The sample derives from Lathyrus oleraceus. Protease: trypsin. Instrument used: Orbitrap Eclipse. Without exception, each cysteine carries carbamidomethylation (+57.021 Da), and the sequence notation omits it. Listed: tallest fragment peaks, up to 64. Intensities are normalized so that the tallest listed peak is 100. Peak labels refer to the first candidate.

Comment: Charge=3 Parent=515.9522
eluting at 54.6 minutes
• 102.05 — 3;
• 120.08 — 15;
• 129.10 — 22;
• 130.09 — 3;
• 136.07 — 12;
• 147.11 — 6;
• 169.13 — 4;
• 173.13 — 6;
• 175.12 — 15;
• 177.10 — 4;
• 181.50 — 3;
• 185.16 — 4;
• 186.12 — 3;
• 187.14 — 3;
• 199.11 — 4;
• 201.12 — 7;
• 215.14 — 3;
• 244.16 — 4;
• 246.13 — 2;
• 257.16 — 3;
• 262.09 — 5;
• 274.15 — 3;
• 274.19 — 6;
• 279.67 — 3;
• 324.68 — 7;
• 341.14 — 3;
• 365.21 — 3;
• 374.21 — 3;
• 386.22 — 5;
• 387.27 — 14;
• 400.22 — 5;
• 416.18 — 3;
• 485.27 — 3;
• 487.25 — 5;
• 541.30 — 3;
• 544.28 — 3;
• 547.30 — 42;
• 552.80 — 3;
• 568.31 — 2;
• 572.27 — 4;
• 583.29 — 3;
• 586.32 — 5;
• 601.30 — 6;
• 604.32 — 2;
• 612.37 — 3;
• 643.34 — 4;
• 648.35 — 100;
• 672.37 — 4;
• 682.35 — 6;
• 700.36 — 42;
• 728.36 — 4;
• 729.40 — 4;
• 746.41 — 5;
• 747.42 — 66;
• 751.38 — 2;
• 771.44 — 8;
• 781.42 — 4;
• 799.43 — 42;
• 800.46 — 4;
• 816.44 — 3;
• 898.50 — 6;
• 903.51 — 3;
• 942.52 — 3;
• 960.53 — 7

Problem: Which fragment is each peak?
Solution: 175.12: y1, 274.19: y2, 387.27: y3, 547.30: y4, 274.15: y4(2+), 648.35: y5, 324.68: y5(2+), 747.42: y6, 374.21: y6(2+), 903.51: y8, 960.53: y9, 400.22: b4, 487.25: b5, 586.32: b6, 643.34: b7, 700.36: b8, 799.43: b9, 898.50: b10, 257.16: y2-17, 729.40: y6-18, 365.21: y6-18(2+), 942.52: y9-18, 568.31: b6-18, 682.35: b8-18, 781.42: b9-18, 672.37: a8, 771.44: a9, 173.13: int(VT-28), 186.12: int(KG), 201.12: int(VT), 262.09: int(TC)

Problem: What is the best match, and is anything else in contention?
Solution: VKGDSVGGVVTCIVR, 0.95

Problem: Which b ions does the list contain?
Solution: b4, b5, b6, b7, b8, b9 and b10.

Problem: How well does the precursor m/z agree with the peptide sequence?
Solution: Theory gives m/z 515.9521; the error is then +0.2 ppm.

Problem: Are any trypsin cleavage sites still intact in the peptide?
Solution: Cleavage was missed after K2, for a total of 1.